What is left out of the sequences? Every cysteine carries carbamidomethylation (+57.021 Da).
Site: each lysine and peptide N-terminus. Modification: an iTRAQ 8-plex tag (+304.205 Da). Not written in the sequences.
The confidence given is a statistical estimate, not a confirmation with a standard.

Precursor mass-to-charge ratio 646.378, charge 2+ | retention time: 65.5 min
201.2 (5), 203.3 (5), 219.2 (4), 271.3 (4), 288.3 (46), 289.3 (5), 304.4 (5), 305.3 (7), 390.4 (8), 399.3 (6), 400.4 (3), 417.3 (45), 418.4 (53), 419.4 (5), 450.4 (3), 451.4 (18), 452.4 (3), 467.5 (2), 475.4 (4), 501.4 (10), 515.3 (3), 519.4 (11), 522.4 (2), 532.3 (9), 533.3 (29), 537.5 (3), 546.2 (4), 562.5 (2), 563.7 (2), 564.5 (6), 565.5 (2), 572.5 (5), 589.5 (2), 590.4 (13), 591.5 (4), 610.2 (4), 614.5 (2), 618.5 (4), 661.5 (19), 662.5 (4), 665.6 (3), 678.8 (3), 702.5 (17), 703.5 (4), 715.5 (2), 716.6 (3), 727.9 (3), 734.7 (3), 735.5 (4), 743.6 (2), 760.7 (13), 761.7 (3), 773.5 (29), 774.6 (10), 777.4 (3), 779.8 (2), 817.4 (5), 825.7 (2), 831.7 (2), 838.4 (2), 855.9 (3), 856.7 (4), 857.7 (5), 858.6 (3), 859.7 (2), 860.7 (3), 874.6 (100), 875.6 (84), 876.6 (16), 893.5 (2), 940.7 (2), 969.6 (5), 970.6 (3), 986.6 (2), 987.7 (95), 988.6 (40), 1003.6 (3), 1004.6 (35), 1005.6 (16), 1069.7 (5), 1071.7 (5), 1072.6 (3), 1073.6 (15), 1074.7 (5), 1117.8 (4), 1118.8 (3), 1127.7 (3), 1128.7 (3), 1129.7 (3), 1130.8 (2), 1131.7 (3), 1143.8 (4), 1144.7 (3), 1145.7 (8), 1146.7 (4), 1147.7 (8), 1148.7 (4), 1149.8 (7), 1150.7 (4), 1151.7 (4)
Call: LTAAVDELR
Conf.: firm, 99%
PTMs: only the fixed ones
Chemical formula: C49[13C]7H98N15[15N]O18
Calculated mass: 1290.7450 Da
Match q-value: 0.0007
Source protein: Peroxisomal trans-2-enoyl-CoA reductase (Pecr, Q9WVK3)
Order not fixed by the main ion series: none
Identified fragments:
* 288.3 = y2
* 390.4 = a1
* 399.3 = y3-H2O
* 417.3 = y3
* 418.4 = b1
* 419.4 = b1 iso1
* 501.4 = b2-H2O
* 515.3 = y4-NH3
* 519.4 = b2
* 532.3 = y4
* 562.5 = a3
* 572.5 = b3-H2O
* 590.4 = b3
* 591.5 = b3 iso1
* 661.5 = b4
* 662.5 = b4 iso1
* 702.5 = y6
* 703.5 = y6 iso1
* 760.7 = b5
* 761.7 = b5 iso1
* 773.5 = y7
* 774.6 = y7 iso1
* 874.6 = y8
* 986.6 = b7-H2O
* 1004.6 = b7
* 1005.6 = b7 iso1
* 1117.8 = b8
* 1118.8 = b8 iso1

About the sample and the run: Species of origin: Rattus rattus. Sample conditions: material: INS-1E insulinoma cells; strain: INS-1E. Enzyme used for proteolysis: trypsin. The instrument was LTQ Orbitrap Velos, and the fragmentation method was CID. Fragments were measured at unit resolution, so match them within 0.5 m/z.